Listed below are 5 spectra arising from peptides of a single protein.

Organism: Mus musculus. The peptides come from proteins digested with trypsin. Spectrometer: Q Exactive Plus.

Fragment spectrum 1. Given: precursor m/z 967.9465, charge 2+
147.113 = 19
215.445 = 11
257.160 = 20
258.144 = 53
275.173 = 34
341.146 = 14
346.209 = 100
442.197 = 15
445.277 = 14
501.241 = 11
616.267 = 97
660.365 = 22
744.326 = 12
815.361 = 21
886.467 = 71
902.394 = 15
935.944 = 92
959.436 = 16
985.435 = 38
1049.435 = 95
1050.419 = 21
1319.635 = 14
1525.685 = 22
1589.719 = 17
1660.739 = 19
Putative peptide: ERNTDQASM(ox)PENTVAQK
Match confidence: 99%
Assigned peaks:
346.209	y3
616.267	b5
1049.435	b9
935.944	p-CH4SO 2+
886.467	y8
258.144	y2-NH3
985.435	b9-CH4SO
275.173	y2
1525.685	b14-CH4SO
660.365	y6
815.361	b7
257.160	y2-H2O
147.113	y1
1660.739	b15
959.436	p-NH3 2+
902.394	b8
442.197	internal PENT
341.146	internal PEN
445.277	y4
1319.635	y12
744.326	b6
501.241	b4

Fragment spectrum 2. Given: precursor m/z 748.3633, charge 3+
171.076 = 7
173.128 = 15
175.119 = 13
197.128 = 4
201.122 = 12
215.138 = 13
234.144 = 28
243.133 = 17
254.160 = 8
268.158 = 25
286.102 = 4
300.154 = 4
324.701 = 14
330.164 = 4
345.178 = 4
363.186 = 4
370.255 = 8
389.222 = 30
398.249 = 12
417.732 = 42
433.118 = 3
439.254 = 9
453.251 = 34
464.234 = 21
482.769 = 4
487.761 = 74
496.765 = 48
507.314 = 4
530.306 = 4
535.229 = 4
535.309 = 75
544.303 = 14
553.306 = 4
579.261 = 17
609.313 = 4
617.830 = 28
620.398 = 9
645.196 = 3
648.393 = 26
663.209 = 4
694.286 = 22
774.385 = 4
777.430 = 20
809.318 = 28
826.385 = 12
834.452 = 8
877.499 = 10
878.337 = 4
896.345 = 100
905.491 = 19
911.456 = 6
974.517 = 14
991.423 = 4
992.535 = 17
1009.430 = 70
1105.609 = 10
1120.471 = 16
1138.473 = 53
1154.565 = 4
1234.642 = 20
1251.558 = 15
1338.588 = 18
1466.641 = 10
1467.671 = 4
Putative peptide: RQLHIEGASLELSDDDTESK
Match confidence: 99%
Assigned peaks:
896.345	y8
535.309	b4
487.761	b9-H2O 2+
1009.430	y9
1138.473	y10
496.765	b9 2+
417.732	b7 2+
453.251	b8 2+
389.222	b6 2+
617.830	b11 2+
809.318	y7
234.144	y2
648.393	b5
268.158	b4 2+
694.286	y6
464.234	y4
1234.642	b11
777.430	b6
905.491	b8
1338.588	y12
579.261	y5
243.133	internal IE
992.535	b9
1120.471	y10-H2O
1251.558	y11
173.128	internal SL-CO
544.303	b10-H2O 2+
324.701	b5 2+
974.517	b9-H2O
215.138	internal IE-CO
201.122	internal SL
398.249	b3
877.499	a8
1466.641	y14
1105.609	b10
620.398	a5
834.452	b7
370.255	a3
345.178	y3-H2O
609.313	b11-NH3 2+
991.423	y9-H2O
553.306	b10 2+
507.314	a4
878.337	y8-H2O
300.154	internal IEG
330.164	internal SLE
363.186	y3
433.118	internal SDDD

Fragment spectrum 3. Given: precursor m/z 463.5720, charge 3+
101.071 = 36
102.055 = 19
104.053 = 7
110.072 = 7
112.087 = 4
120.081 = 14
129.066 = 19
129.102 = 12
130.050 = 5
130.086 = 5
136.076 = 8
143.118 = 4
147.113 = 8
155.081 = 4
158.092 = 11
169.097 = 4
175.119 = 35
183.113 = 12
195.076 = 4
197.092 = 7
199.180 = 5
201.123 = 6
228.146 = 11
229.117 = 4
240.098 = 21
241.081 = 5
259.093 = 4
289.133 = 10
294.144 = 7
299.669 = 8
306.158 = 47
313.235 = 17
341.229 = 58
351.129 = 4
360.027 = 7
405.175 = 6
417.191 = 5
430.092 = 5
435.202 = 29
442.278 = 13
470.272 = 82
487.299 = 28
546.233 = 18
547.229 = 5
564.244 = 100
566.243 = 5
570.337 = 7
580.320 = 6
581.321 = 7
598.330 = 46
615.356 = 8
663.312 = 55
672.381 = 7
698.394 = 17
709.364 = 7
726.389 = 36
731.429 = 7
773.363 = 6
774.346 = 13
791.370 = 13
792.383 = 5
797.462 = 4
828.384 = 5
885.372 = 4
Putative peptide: RALEQQVEEMR
Match confidence: 99%
Assigned peaks:
564.244	y4
470.272	b4
341.229	b3
663.312	y5
306.158	y2
598.330	b5
101.071	immonium Q
726.389	b6
175.119	y1
435.202	y3
102.055	immonium E
546.233	y4-H2O
313.235	a3
698.394	a6
774.346	y6-NH3
791.370	y6
442.278	a4
228.146	b2
158.092	y1-NH3
289.133	y2-NH3
299.669	b5 2+
570.337	a5
709.364	b6-NH3
104.053	immonium M
773.363	y6-H2O
201.123	internal VE-CO
580.320	b5-H2O
417.191	y3-H2O
241.081	internal EE-H2O
229.117	internal VE
259.093	internal EE
112.087	immonium R-NH3

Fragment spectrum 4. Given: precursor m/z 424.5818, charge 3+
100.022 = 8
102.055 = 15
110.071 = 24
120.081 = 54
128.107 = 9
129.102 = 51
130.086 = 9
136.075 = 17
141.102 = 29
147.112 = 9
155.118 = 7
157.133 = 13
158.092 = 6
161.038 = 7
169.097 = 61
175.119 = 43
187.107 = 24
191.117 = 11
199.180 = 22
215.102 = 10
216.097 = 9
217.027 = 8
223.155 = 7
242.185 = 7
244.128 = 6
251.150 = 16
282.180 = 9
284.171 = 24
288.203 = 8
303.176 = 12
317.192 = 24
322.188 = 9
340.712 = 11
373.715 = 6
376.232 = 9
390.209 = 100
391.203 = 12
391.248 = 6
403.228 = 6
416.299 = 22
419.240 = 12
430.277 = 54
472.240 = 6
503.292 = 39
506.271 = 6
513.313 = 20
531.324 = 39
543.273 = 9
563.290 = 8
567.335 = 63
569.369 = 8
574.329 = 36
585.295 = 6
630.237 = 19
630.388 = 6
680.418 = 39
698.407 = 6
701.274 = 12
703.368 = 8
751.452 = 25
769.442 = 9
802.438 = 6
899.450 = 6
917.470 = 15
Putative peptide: LLKDVEALSQR
Match confidence: 99%
Assigned peaks:
390.209	y3
175.119	y1
503.292	y4
574.329	y5
199.180	a2
102.055	immonium E
917.470	y8
303.176	y2
769.442	b7
569.369	b5
703.368	y6
472.240	internal KDVE
899.450	y8-H2O
698.407	b6
158.092	y1-NH3
802.438	y7

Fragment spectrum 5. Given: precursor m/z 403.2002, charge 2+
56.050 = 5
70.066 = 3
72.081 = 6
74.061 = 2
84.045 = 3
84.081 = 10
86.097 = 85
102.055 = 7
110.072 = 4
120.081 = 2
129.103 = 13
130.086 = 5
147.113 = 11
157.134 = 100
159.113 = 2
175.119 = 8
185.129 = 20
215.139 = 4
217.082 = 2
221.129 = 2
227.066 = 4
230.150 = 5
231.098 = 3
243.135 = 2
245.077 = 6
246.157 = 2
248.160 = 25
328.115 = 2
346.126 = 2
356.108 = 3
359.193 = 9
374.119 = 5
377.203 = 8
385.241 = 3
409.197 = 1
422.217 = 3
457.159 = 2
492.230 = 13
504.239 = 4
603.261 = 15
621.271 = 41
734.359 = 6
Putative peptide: ALEDETK
Match confidence: 99%
Assigned peaks:
157.134	a2
86.097	immonium L/I
621.271	y5
248.160	y2
185.129	b2
603.261	y5-H2O
129.103	y1-H2O
492.230	y4
147.113	y1
84.081	immonium K-NH3
359.193	y3-H2O
377.203	y3
102.055	immonium E
734.359	y6
245.077	internal ED
230.150	y2-H2O
130.086	y1-NH3
374.119	internal EDE
227.066	internal ED-H2O
215.139	internal LE-CO
84.045	immonium E-H2O
356.108	internal EDE-H2O
231.098	internal ET
243.135	internal LE
74.061	immonium T
346.126	internal DET
328.115	internal DET-H2O
217.082	internal ED-CO

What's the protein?
Myosin-10 (Myh10, Q61879).